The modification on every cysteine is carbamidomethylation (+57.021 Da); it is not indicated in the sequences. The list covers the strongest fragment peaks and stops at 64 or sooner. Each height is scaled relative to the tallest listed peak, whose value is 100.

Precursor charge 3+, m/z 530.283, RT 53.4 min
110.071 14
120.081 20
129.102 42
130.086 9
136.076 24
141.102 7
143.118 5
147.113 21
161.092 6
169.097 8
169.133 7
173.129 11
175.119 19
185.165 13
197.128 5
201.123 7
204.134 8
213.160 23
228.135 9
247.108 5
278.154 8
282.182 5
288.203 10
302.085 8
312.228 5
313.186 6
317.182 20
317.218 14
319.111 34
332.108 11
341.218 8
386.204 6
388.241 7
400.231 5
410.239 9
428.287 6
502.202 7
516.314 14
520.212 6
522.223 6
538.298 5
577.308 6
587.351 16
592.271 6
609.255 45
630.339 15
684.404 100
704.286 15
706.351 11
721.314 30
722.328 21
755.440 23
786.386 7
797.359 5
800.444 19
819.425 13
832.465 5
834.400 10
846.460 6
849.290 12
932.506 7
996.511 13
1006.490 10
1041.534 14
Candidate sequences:
  DKFSNEIAPALQQK | 99%
Intensity explained: 38% | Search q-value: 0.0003
Ion assignments:
110.071 14 ?
120.081 20 imm. F
129.102 42 y(1)-H2O
130.086 9 y(1)-NH3
136.076 24 ?
141.102 7 ?
143.118 5 ?
147.113 21 y(1)
161.092 6 ?
169.097 8 ?
169.133 7 ?
173.129 11 ?
175.119 19 ?
185.165 13 ?
197.128 5 ?
201.123 7 ?
204.134 8 ?
213.160 23 ?
228.135 9 ?
247.108 5 ?
278.154 8 ?
282.182 5 IAP internal
288.203 10 ?
302.085 8 ?
312.228 5 ?
313.186 6 ALQ internal
317.182 20 ?
317.218 14 ?
319.111 34 ?
332.108 11 ?
341.218 8 ?
386.204 6 y(3)-NH3
388.241 7 ?
400.231 5 ?
410.239 9 PALQ internal
428.287 6 ?
502.202 7 ?
516.314 14 y(4)
520.212 6 ?
522.223 6 ?
538.298 5 PALQQ internal
577.308 6 ?
587.351 16 y(5)
592.271 6 b(5)
609.255 45 ?
630.339 15 ?
684.404 100 y(6)
704.286 15 b(6)-NH3
706.351 11 ?
721.314 30 b(6)
722.328 21 ?
755.440 23 y(7)
786.386 7 ?
797.359 5 ?
800.444 19 ?
819.425 13 ?
832.465 5 ?
834.400 10 b(7)
846.460 6 ?
849.290 12 ?
932.506 7 ?
996.511 13 ?
1006.490 10 ?
1041.534 14 ?

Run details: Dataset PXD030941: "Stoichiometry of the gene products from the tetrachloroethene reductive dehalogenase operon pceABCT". For digestion, trypsin was used. Mass spectrometer used: Orbitrap Exploris 480.